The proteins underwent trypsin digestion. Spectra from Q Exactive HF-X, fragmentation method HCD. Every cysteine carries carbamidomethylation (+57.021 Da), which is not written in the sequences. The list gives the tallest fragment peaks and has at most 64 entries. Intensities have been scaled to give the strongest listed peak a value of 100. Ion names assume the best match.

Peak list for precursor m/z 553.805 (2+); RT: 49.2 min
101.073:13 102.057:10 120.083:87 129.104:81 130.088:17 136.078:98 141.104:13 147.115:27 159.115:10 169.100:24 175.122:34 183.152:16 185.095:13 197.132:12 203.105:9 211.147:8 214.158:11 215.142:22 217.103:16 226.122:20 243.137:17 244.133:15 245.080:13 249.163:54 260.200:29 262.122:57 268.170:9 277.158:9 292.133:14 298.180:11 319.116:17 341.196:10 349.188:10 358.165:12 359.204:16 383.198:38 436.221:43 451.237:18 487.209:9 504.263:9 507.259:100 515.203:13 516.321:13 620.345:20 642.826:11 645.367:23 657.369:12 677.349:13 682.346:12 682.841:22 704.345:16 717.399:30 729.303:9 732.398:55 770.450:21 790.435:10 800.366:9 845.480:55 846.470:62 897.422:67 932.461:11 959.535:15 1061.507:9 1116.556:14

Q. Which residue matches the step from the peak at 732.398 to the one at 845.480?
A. The observed gap, 113.082, agrees with the residue mass of leucine or isoleucine (L/I), 113.084.

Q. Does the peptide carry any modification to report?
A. The answer is no.

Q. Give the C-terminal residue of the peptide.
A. R (arginine).

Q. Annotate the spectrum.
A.
mz,ion
175.122,y1 +R
516.321,y4 +EIV
645.367,y5 +E
732.398,y6 +S
845.480,y7 +L
959.535,y8 +N
262.122,b2 +FN
102.057,immonium E
120.083,immonium F

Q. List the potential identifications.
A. FNLSEEIVR
Reliability: very strong, 99%
Close rivals: none
Another precursor seems to contribute: IEDELEDLAEYHGK, 3+, precursor 554.27. Ions: y1 147.115, b2 243.137, y3 341.196, b3 358.165, b4 487.209, y4 504.263, y6 704.345, y8 932.461, y9 1061.507